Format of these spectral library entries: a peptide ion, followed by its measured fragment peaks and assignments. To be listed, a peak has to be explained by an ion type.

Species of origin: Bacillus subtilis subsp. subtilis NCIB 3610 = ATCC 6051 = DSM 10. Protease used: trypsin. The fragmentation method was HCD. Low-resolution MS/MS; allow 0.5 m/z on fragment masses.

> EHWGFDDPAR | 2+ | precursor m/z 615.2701
229.12	9	y2-NH3
239.12	10	a2
249.10	50	b2-H2O
267.15	59	b2
326.18	11	y3-NH3
343.18	100	y3
435.18	8	b3-H2O
453.13	20	b3
458.15	16	y4
492.20	7	b4-H2O
573.24	7	y5
606.32	10	parent-H2O²⁺
720.18	7	y6
777.50	44	y7
887.22	5	b7
963.35	45	y8
964.44	16	y8 iso1
Reliability: near certain, 99%

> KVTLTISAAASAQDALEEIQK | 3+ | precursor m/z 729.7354
228.23	25	b2
258.10	27	y2-NH3
272.23	26	b5²⁺
372.15	100	b7²⁺
442.23	27	b4
517.25	24	y4
646.18	26	y5
759.24	25	y6
814.43	30	b8
945.43	27	y8
Reliability: near certain, 98%

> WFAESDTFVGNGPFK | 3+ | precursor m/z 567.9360
306.14	15	a2
334.09	16	b2
391.29	14	y3
405.12	11	b3
410.36	7	b7-H2O²⁺
448.16	17	y4
534.18	9	b4
602.21	12	y6-NH3
619.23	100	y6
620.24	21	y6 iso1
718.32	59	y7
719.30	21	y7 iso1
819.22	13	b7-H2O
820.22	8	b7-H2O iso1
837.26	10	b7
865.29	7	y8
966.35	9	y9 or b8-H2O
Reliability: near certain, 99%